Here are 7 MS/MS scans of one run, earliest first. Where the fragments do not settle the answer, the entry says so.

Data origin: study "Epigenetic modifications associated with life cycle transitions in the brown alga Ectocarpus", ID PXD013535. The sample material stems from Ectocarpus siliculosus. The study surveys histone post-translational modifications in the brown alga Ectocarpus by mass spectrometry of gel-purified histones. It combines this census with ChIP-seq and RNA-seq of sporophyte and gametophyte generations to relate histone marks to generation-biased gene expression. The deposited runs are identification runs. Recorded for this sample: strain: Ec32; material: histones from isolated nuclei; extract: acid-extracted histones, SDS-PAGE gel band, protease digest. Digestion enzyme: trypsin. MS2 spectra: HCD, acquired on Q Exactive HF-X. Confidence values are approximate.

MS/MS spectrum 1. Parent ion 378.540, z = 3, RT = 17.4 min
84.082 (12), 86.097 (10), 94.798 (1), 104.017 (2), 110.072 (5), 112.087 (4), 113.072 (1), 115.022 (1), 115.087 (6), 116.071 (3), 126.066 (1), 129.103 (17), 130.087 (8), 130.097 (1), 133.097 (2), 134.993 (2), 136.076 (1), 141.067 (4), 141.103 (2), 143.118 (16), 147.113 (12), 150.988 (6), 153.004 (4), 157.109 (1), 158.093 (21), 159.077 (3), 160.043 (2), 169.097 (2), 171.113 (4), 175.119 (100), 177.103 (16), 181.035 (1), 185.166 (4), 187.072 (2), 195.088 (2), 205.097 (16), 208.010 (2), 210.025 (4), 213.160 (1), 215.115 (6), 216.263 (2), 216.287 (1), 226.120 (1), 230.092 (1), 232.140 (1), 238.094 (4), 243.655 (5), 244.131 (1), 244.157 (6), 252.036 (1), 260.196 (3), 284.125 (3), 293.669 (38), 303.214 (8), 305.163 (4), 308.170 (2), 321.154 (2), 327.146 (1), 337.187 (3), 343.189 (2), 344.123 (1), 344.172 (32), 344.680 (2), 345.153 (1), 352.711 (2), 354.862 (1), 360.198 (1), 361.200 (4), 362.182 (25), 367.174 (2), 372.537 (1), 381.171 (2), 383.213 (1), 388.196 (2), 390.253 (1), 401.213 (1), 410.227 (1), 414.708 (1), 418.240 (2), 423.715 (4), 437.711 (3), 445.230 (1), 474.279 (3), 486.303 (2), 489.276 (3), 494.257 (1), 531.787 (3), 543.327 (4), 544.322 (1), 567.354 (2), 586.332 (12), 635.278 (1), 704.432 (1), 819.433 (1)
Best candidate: ADKDHGHLLK, probability 0.90
Backbone bonds with an ion: 8 of 9; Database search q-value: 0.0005; From protein: Serine/threonine-protein phosphatase (PP, D8LS29); Observed mass: 1132.598 Da
Assigned peaks: 147.113 y1, 260.196 y2, 567.354 y5, 704.432 y6, 352.711 y6++, 819.433 y7, 410.227 y7++, 474.279 y8++, 531.787 y9++, 354.862 y9+++, 187.072 b2, 284.125 b5++, 381.171 b7++, 437.711 b8++, 494.257 b9++, 129.103 y1-H2O, 130.087 y1-NH3, 159.077 a2, 372.537 precursor-H2O+++, 84.082 imm(K-NH3), 86.097 imm(L/I), 110.072 imm(H)

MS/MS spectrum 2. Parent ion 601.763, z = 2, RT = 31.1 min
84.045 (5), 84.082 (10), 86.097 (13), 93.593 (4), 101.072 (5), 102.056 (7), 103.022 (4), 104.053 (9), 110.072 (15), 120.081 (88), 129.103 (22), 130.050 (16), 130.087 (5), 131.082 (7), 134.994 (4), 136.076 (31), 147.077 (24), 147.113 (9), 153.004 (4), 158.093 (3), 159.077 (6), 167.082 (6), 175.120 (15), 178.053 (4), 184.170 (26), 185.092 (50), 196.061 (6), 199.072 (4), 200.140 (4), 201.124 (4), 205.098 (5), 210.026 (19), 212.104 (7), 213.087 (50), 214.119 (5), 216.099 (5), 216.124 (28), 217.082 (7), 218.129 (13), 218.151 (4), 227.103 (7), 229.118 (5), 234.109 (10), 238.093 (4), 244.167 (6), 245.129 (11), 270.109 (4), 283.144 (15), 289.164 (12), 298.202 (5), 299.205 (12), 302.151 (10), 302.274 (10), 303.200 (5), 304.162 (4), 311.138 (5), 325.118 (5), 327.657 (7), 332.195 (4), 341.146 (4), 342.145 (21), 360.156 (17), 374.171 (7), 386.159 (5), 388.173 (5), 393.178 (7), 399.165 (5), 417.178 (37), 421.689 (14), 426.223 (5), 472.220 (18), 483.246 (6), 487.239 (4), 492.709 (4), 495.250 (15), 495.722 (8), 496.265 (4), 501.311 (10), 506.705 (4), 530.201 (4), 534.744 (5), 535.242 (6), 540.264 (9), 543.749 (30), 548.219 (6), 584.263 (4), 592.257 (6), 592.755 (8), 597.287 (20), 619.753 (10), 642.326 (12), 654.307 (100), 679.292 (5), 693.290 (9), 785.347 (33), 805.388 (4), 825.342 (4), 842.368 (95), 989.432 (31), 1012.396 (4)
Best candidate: DPFGMGGGGHGGR as its M+1 isotope, probability 0.99
Backbone bonds with an ion: 11 of 12; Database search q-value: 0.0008; From protein: RRM domain-containing protein (Esi_0000_0324, D8LB97); Observed mass: 1201.511 Da (M+1 peak)
Assigned peaks: 175.120 y1, 289.164 y3, 426.223 y4, 483.246 y5, 540.264 y6, 597.287 y7, 654.307 y8, 327.657 y8++, 785.347 y9, 393.178 y9++, 842.368 y10, 421.689 y10++, 989.432 y11, 543.749 y12++, 213.087 b2, 360.156 b3, 417.178 b4, 548.219 b5, 158.093 y1-NH3, 825.342 y10-NH3, 535.242 y12-NH3++, 342.145 b3-H2O, 399.165 b4-H2O, 185.092 a2, 592.257 precursor-H2O++, 592.755 precursor-NH3++, 205.098 int FG, 245.129 int PF, 302.151 int PFG, 104.053 imm(M), 110.072 imm(H), 120.081 imm(F)

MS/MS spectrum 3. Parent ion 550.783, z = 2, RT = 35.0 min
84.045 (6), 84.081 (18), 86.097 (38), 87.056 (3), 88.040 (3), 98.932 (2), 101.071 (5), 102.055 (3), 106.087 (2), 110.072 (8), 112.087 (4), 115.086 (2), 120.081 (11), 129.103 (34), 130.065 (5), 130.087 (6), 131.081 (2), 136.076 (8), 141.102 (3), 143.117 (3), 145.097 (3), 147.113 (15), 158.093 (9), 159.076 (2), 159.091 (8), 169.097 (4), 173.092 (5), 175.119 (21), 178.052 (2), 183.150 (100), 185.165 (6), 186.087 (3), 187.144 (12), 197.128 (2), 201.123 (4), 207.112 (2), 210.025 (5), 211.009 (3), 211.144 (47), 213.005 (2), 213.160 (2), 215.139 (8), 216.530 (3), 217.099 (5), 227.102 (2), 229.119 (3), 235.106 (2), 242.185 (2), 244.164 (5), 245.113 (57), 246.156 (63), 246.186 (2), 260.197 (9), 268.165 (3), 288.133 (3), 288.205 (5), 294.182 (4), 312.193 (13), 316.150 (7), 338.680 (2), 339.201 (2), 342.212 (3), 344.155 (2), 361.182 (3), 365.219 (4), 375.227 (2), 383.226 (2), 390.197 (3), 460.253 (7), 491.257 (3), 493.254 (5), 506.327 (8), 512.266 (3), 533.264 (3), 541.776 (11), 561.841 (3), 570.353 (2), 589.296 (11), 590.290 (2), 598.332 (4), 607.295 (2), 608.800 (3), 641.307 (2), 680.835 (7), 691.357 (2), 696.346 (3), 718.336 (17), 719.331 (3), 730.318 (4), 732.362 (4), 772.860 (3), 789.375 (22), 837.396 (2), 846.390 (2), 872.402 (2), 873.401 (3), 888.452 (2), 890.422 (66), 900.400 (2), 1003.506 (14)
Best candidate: PLTAEEVDAR, probability 0.99
Backbone bonds with an ion: 9 of 9; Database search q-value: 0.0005; From protein: Peptide-methionine (R)-S-oxide reductase (Esi_0075_0020, D7G6H6); Observed mass: 1099.551 Da
Assigned peaks: 175.119 y1, 246.156 y2, 361.182 y3, 460.253 y4, 589.296 y5, 718.336 y6, 789.375 y7, 890.422 y8, 1003.506 y9, 211.144 b2, 312.193 b3, 383.226 b4, 512.266 b5, 641.307 b6, 158.093 y1-NH3, 344.155 y3-NH3, 872.402 y8-H2O, 873.401 y8-NH3, 493.254 y9-H2O++, 294.182 b3-H2O, 365.219 b4-H2O, 837.396 b8-H2O, 183.150 a2, 541.776 precursor-H2O++, 145.097 int TA-CO, 173.092 int TA, 187.144 int LT-CO, 197.128 int LT-H2O, 201.123 int EV-CO, 215.139 int LT, 229.119 int EV, 84.045 imm(E-H2O), 86.097 imm(L/I), 88.040 imm(D), 102.055 imm(E), 112.087 imm(R-NH3)

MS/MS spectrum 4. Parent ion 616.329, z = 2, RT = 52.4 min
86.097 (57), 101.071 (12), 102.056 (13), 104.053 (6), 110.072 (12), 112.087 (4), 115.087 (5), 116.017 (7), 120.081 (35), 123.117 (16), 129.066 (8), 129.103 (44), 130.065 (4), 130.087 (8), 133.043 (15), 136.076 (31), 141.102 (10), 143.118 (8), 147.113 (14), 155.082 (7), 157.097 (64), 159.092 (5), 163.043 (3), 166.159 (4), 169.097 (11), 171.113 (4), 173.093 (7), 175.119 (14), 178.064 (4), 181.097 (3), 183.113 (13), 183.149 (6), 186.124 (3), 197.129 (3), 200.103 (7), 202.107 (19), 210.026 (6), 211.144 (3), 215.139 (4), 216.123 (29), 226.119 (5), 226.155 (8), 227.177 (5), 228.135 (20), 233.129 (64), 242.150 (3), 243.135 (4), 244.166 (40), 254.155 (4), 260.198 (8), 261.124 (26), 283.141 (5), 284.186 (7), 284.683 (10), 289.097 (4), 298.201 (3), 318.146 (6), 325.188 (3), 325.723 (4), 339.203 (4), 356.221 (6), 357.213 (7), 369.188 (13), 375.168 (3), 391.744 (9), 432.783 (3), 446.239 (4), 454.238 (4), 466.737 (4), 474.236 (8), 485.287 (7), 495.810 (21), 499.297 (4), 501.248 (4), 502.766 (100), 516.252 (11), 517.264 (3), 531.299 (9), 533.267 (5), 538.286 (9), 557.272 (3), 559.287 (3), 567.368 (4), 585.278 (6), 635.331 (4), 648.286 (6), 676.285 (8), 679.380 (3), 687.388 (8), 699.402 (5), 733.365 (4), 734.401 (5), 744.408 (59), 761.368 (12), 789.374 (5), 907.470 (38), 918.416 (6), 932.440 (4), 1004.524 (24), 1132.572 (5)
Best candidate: VGAPYGGVC[Propionamide]LPK, probability 0.75
Observed mass: 1230.643 Da
Assigned peaks: 147.113 y1, 244.166 y2, 531.299 y4, 687.388 y6, 744.408 y7, 907.470 y8, 454.238 y8++, 1004.524 y9, 502.766 y9++, 538.286 y10++, 157.097 b2, 228.135 b3, 325.188 b4, 130.087 y1-NH3, 226.155 y2-H2O, 129.103 a2, 101.071 int GA-CO, 129.066 int GA, 141.102 int AP-CO, 169.097 int AP, 183.149 int LP-CO, 211.144 int LP, 226.119 int GAP, 233.129 int PY-CO, 261.124 int PY, 318.146 int PYG, 375.168 int PYGG, 474.236 int PYGGV, 648.286 int PYGGVC[Propionamide], 86.097 imm(L/I), 136.076 imm(Y)

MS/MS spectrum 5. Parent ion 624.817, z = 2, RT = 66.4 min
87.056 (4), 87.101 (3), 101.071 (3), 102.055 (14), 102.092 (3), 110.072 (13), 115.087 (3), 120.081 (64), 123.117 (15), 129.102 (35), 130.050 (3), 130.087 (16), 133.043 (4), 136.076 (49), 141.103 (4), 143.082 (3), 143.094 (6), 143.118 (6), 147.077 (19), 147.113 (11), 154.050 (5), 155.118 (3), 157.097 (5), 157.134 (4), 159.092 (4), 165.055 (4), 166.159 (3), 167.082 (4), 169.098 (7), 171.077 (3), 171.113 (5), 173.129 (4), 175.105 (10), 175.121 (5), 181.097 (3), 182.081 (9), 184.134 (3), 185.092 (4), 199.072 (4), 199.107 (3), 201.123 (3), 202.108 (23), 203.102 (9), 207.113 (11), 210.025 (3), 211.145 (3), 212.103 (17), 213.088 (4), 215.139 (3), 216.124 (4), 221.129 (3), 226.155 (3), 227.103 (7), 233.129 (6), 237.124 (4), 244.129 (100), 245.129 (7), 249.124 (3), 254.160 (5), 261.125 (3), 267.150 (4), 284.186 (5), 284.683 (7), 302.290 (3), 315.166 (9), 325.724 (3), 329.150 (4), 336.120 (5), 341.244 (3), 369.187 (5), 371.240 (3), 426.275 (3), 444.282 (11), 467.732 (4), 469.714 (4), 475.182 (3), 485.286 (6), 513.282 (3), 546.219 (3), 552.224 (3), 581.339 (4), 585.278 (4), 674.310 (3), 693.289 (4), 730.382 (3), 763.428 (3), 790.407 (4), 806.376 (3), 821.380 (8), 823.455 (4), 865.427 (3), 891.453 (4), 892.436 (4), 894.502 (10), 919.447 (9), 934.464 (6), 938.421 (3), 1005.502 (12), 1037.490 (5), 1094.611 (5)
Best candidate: KPDFDAFIAPQ, probability 0.99
Backbone bonds with an ion: 6 of 10; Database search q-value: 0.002; From protein: Phosphoribulokinase (PRK, D8LBI0); Observed mass: 1247.619 Da
Assigned peaks: 147.077 y1, 244.129 y2, 315.166 y3, 226.155 b2, 674.310 b6, 821.380 b7, 934.464 b8, 467.732 b8++, 1005.502 b9, 130.050 y1-NH3, 227.103 y2-NH3, 329.150 b6-NH3++, 475.182 int PDFD, 546.219 int PDFDA, 693.289 int PDFDAF, 101.071 imm(Q), 120.081 imm(F)

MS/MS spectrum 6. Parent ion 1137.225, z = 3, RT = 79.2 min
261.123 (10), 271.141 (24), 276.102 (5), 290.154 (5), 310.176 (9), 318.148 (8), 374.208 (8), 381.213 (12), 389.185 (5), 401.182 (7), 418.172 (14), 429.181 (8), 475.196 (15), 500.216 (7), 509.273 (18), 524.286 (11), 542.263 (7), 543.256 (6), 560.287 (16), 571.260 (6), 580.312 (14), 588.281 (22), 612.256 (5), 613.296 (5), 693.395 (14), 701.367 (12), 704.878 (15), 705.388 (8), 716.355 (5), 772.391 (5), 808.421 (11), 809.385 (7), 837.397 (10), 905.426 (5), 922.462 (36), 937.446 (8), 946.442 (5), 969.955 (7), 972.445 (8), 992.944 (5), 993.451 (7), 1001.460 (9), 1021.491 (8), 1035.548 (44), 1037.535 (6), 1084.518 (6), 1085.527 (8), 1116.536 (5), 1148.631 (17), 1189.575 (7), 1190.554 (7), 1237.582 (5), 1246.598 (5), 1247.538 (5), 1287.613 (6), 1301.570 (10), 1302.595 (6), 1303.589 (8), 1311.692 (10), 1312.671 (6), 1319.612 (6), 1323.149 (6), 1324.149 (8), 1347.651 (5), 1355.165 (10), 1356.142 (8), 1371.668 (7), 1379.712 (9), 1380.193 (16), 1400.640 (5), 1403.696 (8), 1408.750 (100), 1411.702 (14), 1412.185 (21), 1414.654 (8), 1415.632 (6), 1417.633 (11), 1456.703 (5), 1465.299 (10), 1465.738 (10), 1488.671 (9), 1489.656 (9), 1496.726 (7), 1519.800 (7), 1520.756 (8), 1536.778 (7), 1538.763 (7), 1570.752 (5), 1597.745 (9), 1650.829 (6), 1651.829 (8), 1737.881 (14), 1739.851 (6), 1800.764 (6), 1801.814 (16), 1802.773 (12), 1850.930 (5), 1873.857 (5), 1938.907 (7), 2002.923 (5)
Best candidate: AAQM[Oxidation]GILAMM[Dioxidation]VHEQLSNQPYIINDLAGAAYK, probability 0.45; or AAQM[Oxidation]GILAM[Dioxidation]MVHEQLSNQPYIINDLAGAAYK, probability 0.40
The site of the modification is ambiguous.
From protein: Light harvesting complex protein (LHCP6, D7FNP8); Observed mass: 3408.653 Da
Assigned peaks for the leading candidate: 310.176 y2, 381.213 y3, 509.273 y5, 580.312 y6, 693.395 y7, 808.421 y8, 922.462 y9, 1035.548 y10, 1148.631 y11, 1311.692 y12, 1408.750 y13, 704.878 y13++, 1650.829 y15, 1737.881 y16, 1355.165 y24++, 1411.702 y25++, 1496.726 y27++, 271.141 b3, 418.172 b4, 475.196 b5, 588.281 b6, 701.367 b7, 772.391 b8, 1302.595 b12, 1873.857 b17, 937.446 b17++, 1001.460 b18++, 905.426 y9-NH3, 1519.800 y14-NH3, 524.286 b6-CH4SO, 571.260 b6-NH3, 992.944 b18-NH3++, 560.287 a6, 261.123 int PY, 276.102 int QM[Oxidation], 318.148 int M[Oxidation]GI, 374.208 int PYI, 389.185 int QPY, 993.451 b18-NH3++ isotope, 1303.589 b12 isotope, 1651.829 y15 isotope

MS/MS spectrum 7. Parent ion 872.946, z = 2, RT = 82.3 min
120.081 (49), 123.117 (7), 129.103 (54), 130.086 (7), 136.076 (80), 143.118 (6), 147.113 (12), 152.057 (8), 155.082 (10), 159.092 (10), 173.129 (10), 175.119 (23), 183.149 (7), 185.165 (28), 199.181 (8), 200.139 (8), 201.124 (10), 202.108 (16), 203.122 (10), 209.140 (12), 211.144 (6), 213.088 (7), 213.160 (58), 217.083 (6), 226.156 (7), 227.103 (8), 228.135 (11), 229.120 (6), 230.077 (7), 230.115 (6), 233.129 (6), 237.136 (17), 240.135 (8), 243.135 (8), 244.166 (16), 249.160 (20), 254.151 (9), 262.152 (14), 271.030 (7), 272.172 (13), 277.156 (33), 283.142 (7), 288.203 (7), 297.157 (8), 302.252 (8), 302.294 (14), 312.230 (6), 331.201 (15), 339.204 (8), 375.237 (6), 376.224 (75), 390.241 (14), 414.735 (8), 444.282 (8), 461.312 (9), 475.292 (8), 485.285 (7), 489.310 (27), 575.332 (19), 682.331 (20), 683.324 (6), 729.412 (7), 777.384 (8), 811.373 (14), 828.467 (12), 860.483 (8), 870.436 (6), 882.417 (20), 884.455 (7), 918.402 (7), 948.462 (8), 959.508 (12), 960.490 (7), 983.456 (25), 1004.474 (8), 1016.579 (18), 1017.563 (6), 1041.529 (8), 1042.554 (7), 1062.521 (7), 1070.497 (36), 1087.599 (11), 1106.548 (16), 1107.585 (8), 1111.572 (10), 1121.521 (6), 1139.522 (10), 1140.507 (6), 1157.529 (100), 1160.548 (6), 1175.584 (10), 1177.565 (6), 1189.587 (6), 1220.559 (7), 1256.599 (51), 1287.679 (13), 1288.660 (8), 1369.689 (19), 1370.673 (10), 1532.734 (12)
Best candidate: VLYLVSSTAEC[Carbamidomethyl]FLSR, probability 0.90
Backbone bonds with an ion: 12 of 14; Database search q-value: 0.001; Observed mass: 1743.877 Da
Assigned peaks: 175.119 y1, 262.152 y2, 375.237 y3, 682.331 y5, 811.373 y6, 882.417 y7, 983.456 y8, 1070.497 y9, 1157.529 y10, 1256.599 y11, 1369.689 y12, 1532.734 y13, 213.160 b2, 376.224 b3, 489.310 b4, 1370.673 b12, 1139.522 y10-H2O, 1140.507 y10-NH3, 185.165 a2, 461.312 a4, 173.129 int LS-CO, 201.124 int LS, 249.160 int LY-CO, 277.156 int LY, 390.241 int LYL, 120.081 imm(F), 136.076 imm(Y)